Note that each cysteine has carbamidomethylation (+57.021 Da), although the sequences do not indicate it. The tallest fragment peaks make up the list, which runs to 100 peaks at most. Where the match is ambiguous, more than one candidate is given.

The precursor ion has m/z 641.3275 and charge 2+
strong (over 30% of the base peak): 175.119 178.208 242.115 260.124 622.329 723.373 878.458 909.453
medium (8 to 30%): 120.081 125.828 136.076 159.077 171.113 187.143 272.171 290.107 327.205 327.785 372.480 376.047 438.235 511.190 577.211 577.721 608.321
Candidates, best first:
#1 SATLWDGLYQK (secure, 99%)
Chemical formula: C59H88N14O18
Theoretical neutral mass: 1280.6401 Da
Explained intensity: 36%
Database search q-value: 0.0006
Precursor neutral mass: 1280.640 Da
Order not fixed by the main ion series: S1-A2, D6-L8, Y9-K11
Annotation:
136.076	imm Y
159.077	b(2)
242.115	b(3)-H2O
260.124	b(3)
438.235	y(3)
723.373	y(6)
909.453	y(7)

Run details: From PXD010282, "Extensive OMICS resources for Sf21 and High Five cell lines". Organisms in this study: Spodoptera frugiperda and Trichoplusia ni. Sample details: strain: High Five; material: cells; extract: tryptic peptides, high pH reversed-phase prefractionated; method: MaxQuant Andromeda peak list, HCD FTMS. Proteins were cut into peptides with trypsin. Fragments with a clear isotope pattern were recalculated as singly charged ions.